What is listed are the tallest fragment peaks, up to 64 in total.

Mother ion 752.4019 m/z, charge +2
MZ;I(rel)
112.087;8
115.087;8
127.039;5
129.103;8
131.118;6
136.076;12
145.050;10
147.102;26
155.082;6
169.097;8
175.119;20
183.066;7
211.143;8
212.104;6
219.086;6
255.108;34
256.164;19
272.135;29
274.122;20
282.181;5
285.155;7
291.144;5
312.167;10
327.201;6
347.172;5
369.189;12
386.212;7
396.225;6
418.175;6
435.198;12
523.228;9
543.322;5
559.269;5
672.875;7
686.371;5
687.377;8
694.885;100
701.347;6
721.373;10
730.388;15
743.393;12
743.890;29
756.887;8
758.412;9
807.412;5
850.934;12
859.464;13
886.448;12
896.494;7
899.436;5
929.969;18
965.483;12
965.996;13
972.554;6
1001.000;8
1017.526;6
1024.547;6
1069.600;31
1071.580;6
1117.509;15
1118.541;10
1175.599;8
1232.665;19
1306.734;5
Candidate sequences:
  DRYPLTASLTGPGR [99%]
Mods: none
Elemental formula: C65H106N20O21
Bond coverage: 11 of 13
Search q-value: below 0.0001
Protein's organism: Chlamydomonas reinhardtii
Assigned peaks: 112.087 -> Imm-R-NH3; 136.076 -> Imm-Y; 155.082 -> internal GP; 175.119 -> y1+; 211.143 -> internal PL; 212.104 -> internal GPG; 255.108 -> b2-NH3+; 272.135 -> b2+; 312.167 -> y3-NH3+; 369.189 -> y4-NH3+; 386.212 -> y4+; 418.175 -> b3-NH3+; 435.198 -> b3+; 686.371 -> y13-NH3++; 687.377 -> y7+; 694.885 -> y13++; 743.393 -> prec-H2O++; 743.890 -> prec-NH3++; 758.412 -> y8+; 859.464 -> y9+; 886.448 -> b8-H2O+; 972.554 -> y10+; 1017.526 -> b9+; 1069.600 -> y11+; 1175.599 -> b11+; 1232.665 -> y12+

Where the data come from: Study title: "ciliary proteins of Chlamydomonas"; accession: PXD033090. The sample was prepared from Chlamydomonas reinhardtii. Sample conditions: strain: 21gr (CC-1690, mt+); genotype: wild type; material: cilia. Protease: trypsin. MS/MS on Q Exactive HF, fragmentation by HCD.